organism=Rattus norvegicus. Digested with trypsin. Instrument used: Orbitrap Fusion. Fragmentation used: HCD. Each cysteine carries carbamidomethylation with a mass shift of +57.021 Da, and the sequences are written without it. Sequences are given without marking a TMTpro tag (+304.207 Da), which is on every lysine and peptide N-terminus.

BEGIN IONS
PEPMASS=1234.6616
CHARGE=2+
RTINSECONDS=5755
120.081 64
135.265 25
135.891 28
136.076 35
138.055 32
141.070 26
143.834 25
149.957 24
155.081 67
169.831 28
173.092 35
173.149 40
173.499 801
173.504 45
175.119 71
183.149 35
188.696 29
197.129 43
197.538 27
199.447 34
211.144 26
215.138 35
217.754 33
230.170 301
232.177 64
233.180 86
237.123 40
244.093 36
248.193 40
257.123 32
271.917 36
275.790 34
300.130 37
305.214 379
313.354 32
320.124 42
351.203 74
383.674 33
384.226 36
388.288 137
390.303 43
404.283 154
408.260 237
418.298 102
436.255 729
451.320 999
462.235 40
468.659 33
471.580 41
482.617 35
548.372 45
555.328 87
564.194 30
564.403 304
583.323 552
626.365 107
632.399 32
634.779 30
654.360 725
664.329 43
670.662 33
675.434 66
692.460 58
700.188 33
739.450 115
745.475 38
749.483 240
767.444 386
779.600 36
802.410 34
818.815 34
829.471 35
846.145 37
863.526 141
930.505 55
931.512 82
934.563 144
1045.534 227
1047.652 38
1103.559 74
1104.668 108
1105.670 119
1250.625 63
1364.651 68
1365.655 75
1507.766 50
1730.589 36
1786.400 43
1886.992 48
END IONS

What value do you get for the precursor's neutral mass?
Take the m/z, subtract 1.00728, multiply what remains by 2, and you get 2467.309 Da.

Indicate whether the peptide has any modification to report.
Modifications to report: none.

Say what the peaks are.
451.320 y1+ +K, 564.403 y2+ +I, 692.460 y3+ +Q, 749.483 y4+ +G, 863.526 y5+ +N, 934.563 y6+ +A, 1047.652 y7+ +L, 1104.668 y8+ +G, 436.255 b1+ +M, 583.323 b2+ +F, 654.360 b3+ +A, 767.444 b4+ +I, 930.505 b5+ +Y, 1045.534 b6+ +D, 1364.651 b9+ +GFD, 675.434 y3-NH3+, 408.260 a1+, 555.328 a2+, 626.365 a3+, 739.450 a4+, 300.130 int(NGQ), 320.124 int(DGF), 120.081 imm(F), 136.076 imm(Y), 305.214 intact tag, 1105.670 y8+ M+1, 1365.655 b9+ M+1

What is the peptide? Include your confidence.
MFAIYDGFDGLANGQIK - 99%

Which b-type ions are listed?
b1, b2, b3, b4, b5, b6 and b9.

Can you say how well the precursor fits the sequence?
From the calculated m/z, 1234.6606, an error of +0.8 ppm follows.